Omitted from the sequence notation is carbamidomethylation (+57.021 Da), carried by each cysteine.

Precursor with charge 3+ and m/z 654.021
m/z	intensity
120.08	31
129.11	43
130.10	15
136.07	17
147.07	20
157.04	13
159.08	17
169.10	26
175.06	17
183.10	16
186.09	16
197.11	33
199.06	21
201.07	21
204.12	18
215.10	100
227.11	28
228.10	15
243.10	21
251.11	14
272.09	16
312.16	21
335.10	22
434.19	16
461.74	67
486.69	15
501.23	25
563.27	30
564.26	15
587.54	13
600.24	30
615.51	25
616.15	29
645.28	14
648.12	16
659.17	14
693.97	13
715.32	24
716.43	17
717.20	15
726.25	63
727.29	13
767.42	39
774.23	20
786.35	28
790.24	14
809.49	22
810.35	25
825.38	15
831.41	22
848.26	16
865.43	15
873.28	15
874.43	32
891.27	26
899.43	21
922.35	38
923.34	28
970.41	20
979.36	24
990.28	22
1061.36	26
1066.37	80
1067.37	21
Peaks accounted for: y1 +R = 175.06, y4 +PTK = 501.23, y4^2+ = 251.11, y5 +V = 600.24, y6 +D = 715.32, y7 +A = 786.35, y8 +I = 899.43, y9 +A = 970.41, b6 = 790.24, b7 +T = 891.27, b9 +VA = 1061.36, y1-H2O = 157.04, b7-H2O = 873.28, b8-H2O^2+ = 486.69, a1 = 129.11, parent-H2O^3+ = 648.12, imm(F) = 120.08
Putative IDs:
  RFELEDTVAIADVPTKR, high
Theoretical neutral mass: 1959.0425 Da | Bonds covered: 9 of 16 | Protein match: Zinc finger protein swm (swm, Q9VIV2) | Location: 524-540 | Protein's organism: Drosophila melanogaster | Neutral mass: 1959.041 Da | Residues the ladder does not order: R1-D6, P14-K16

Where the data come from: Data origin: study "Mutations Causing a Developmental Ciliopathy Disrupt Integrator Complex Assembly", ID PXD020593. Species listed for the study: Drosophila melanogaster and Homo sapiens. Recorded for this sample: strain: S2. The digestion used trypsin. Acquired on Orbitrap Fusion. Expect fragment mass errors of up to 0.5 m/z.